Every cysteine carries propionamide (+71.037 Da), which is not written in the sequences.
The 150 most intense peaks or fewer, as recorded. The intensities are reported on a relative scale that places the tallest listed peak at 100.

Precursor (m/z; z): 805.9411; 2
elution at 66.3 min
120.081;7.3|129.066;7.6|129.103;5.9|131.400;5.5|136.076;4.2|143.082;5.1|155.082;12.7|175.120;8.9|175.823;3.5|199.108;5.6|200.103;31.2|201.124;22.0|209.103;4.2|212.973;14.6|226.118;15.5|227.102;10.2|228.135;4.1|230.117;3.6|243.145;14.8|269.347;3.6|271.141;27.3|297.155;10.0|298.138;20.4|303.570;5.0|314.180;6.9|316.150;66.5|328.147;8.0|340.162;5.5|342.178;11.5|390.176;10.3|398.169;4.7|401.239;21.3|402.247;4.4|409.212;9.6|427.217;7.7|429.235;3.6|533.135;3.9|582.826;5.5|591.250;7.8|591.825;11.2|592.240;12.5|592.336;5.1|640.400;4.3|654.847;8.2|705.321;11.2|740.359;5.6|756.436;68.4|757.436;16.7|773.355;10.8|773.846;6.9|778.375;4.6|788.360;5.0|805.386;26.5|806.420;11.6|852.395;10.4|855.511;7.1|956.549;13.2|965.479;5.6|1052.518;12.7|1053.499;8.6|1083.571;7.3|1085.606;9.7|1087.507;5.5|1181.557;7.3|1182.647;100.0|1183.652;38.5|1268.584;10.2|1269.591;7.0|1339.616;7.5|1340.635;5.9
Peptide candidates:
1. LSDIPETVPLSAVNR (confidence 99%)
Modifications: none; Bond coverage: 8 of 14; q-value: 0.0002; Protein: Acetyl-CoA acyltransferase 1 (ACAA1, Q3ZC41); Species: Bos taurus; Cleavage: one end was not made by the enzyme; Order taken from the database: L1-S2, P9-N14
Fragment ions: 175.120 = y1 | 756.436 = y7 | 855.511 = y8 | 956.549 = y9 | 1085.606 = y10 | 1182.647 = y11 | 591.825 = y11++ | 201.124 = b2 | 316.150 = b3 | 429.235 = b4 | 582.826 = y11-H2O++ | 298.138 = b3-H2O | 401.239 = a4 | 199.108 = int. PE-CO | 227.102 = int. PE | 427.217 = int. PETV | 757.436 = y7 13C | 1183.652 = y11 13C

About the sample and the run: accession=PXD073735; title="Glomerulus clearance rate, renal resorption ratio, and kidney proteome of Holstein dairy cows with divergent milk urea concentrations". The sample is from Bos taurus. Sample conditions: strain: German Holstein; material: kidney cortex and medulla; medium: total mixed ration, 15% crude protein. Peptides were produced with trypsin as the protease. Spectra were acquired on Q Exactive HF.